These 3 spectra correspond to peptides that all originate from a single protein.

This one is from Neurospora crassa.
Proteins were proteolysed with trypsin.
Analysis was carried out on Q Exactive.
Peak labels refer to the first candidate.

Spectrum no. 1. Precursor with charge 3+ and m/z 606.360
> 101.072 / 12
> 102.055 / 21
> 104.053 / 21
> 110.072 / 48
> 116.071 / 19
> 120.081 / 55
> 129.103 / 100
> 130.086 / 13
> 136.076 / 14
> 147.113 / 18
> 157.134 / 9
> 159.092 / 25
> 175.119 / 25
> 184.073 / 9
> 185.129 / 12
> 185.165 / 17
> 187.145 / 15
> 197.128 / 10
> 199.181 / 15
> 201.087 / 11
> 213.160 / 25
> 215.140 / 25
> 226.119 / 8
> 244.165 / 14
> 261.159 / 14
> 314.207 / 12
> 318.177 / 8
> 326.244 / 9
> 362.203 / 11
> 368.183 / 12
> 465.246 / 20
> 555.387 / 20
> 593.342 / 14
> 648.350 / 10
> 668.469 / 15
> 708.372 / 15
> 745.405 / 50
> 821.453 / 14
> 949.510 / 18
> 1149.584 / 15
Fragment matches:
y1 +K	147.113
y2 +N	261.159
y3 +G	318.177
y4 +F	465.246
y5 +K	593.342
y6 +D	708.372
y7 +L	821.453
y9 +GA	949.510
y11 +AE	1149.584
b5	555.387
b6 +I	668.469
y1-H2O	129.103
y1-NH3	130.086
internal TIV	314.207
internal IVL	326.244
immonium E	102.055
immonium F	120.081
Proposed peptides: {"KTIVLIAEGALDKFGNK": "90%"}

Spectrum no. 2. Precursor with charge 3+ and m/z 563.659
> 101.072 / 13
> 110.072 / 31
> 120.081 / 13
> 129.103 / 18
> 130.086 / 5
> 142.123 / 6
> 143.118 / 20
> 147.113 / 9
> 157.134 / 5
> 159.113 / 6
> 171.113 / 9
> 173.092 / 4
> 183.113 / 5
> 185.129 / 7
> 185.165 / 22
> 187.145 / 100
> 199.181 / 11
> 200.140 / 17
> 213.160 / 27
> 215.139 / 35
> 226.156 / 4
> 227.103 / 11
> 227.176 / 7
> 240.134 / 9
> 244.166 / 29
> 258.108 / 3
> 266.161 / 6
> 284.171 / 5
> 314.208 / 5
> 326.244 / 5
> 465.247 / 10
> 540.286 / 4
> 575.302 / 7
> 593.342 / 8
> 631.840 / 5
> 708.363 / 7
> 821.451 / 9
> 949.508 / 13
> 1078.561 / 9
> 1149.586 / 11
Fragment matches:
y1 +K	147.113
y4 +FGN	465.247
y5 +K	593.342
y6 +D	708.363
y7 +L	821.451
y9 +GA	949.508
y10 +E	1078.561
y11 +A	1149.586
y11++	575.302
y12++ +I	631.840
b2 +TI	215.139
b3 +V	314.208
y1-H2O	129.103
y1-NH3	130.086
a2	187.145
internal IA-CO	157.134
internal IA	185.129
internal IV-CO	185.165
internal LI-CO	199.181
internal IV	213.160
internal LI	227.176
internal AEG	258.108
internal IVL	326.244
immonium F	120.081
Proposed peptides: {"TIVLIAEGALDKFGNK": "99%"}

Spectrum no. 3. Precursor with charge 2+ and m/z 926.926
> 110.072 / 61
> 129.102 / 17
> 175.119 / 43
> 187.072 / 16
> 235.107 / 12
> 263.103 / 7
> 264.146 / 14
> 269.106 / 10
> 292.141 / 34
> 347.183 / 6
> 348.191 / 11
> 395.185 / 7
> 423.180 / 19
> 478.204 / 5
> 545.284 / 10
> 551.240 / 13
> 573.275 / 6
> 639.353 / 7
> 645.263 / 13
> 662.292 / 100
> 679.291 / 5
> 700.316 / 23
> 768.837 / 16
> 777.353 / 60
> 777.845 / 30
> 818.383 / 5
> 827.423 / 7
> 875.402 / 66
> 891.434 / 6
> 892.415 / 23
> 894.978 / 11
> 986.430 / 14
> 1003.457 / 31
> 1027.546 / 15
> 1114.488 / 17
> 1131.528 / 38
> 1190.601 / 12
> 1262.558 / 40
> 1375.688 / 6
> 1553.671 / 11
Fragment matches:
y1 +R	175.119
y4 +GMD	478.204
y6 +PS	662.292
y8 +GV	818.383
y9 +G	875.402
y10 +Q	1003.457
y11 +Q	1131.528
y12 +M	1262.558
y13++ +H	700.316
y15 +PG	1553.671
y15++	777.353
b2 +EG	187.072
y6-NH3	645.263
y10-NH3	986.430
y11-NH3	1114.488
y15-NH3++	768.837
b6-H2O	573.275
internal HM	269.106
internal PGH	292.141
internal PGHM	423.180
internal PGHMQ	551.240
immonium H	110.072
Proposed peptides: {"EGIPGHMQQGGVPSGMDR": "99%"}

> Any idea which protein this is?
ATP-dependent 6-phosphofructokinase (emp-3, Q7SI23).

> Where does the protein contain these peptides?
KTIVLIAEGALDKFGNK (305-321), TIVLIAEGALDKFGNK (306-321), EGIPGHMQQGGVPSGMDR (721-738).

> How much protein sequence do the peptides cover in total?
4% of the sequence (35 out of 845 residues).